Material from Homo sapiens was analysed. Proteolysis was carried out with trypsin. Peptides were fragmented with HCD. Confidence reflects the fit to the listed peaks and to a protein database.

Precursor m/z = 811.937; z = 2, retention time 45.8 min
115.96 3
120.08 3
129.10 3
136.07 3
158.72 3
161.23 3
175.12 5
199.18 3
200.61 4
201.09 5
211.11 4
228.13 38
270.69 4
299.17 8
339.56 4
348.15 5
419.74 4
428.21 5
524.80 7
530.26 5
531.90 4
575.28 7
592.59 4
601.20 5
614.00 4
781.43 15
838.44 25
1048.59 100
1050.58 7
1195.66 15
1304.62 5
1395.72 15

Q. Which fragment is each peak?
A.
175.12  y1 +R
781.43  y7
838.44  y8 +G
419.74  y8++
1048.59  y10 +PL
524.80  y10++
1195.66  y11 +F
1395.72  y13 +AE
228.13  b2 +VQ
299.17  b3 +A
428.21  b4 +E
575.28  b5 +F
211.11  b2-NH3
201.09  internal AE
348.15  internal AEF
120.08  imm. F

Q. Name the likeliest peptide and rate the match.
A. VQAEFPLGPVTTAHR
Probability: 99%

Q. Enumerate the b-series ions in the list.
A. b2, b3, b4 and b5.

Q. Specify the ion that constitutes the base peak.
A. The ion at m/z 1048.59 is y10, corresponding to the last 10 residues (PLGPVTTAHR), charge 1+.

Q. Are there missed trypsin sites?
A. None.

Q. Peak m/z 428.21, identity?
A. Identity of m/z 428.21: b4 - the first 4 residues (VQAE), charge 1+.